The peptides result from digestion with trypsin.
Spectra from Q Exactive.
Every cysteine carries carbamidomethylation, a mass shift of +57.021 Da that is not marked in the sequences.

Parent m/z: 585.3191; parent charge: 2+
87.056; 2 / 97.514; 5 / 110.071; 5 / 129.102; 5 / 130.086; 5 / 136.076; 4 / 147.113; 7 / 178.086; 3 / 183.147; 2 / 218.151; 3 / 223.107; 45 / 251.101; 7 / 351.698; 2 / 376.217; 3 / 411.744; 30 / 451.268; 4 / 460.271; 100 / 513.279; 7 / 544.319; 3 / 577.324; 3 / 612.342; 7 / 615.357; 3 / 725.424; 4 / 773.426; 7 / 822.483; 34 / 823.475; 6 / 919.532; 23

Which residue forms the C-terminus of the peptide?
Lysine, symbol K.

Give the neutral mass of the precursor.
The m/z less the proton mass (1.00728), all multiplied by 2, is 1168.624 Da.

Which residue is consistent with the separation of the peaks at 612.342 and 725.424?
gap=113.082; residue=leucine or isoleucine (L/I); residue mass=113.084

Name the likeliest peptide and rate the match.
SYPPLVHASAK
Match probability: 0.99

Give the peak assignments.
147.113 is y1, 218.151 is y2, 376.217 is y4, 513.279 is y5, 612.342 is y6, 725.424 is y7, 822.483 is y8, 411.744 is y8++, 919.532 is y9, 460.271 is y9++, 251.101 is b2, 129.102 is y1-H2O, 130.086 is y1-NH3, 451.268 is y9-H2O++, 223.107 is a2, 544.319 is internal PPLVH, 615.357 is internal PPLVHA, 110.071 is immonium H, 136.076 is immonium Y

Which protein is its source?
Uncharacterized protein (C3747_146g35, A0A2V2W7M5, Trypanosoma cruzi), residues 408 to 418; number of other genes with the same peptide: 2.